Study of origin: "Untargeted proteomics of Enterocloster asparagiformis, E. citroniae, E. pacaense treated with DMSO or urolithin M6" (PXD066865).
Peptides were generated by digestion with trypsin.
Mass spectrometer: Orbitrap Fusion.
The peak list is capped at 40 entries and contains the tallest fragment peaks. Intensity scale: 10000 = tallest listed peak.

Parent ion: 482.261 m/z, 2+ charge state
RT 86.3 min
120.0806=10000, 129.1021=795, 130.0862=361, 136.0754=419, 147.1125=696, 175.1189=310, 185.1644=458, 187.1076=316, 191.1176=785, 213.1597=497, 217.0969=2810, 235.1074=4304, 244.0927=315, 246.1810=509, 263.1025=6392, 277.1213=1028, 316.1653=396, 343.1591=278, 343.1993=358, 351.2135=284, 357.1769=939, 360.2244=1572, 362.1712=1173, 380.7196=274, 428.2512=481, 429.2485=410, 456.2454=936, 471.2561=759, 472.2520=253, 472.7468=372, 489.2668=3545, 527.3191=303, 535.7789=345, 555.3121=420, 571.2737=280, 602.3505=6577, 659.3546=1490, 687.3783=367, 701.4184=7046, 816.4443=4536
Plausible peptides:
* FDVLENVK	high, 99%
PTMs: none; Molecular formula: C44H70N10O14; Theoretical neutral mass: 962.5073 Da; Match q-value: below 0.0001; Observed mass: 962.507 Da
Annotated peaks:
| m/z | ion |
|---|---|
| 120.0806 | imm(F) |
| 701.4184 | y6 |
| 602.3505 | y5 |
| 263.1025 | b2 |
| 816.4443 | y7 |
| 235.1074 | a2 |
| 489.2668 | y4 |
| 360.2244 | y3 |
| 362.1712 | b3 |
| 357.1769 | int LEN |
| 456.2454 | int VLEN |
| 129.1021 | y1-H2O |
| 471.2561 | y4-H2O |
| 147.1125 | y1 |
| 246.1810 | y2 |
| 213.1597 | int VL |
| 185.1644 | int VL-CO |
| 130.0862 | y1-NH3 |
| 343.1993 | y3-NH3 |
| 244.0927 | int EN |
| 351.2135 | y6 2+ |
| 343.1591 | int ENV |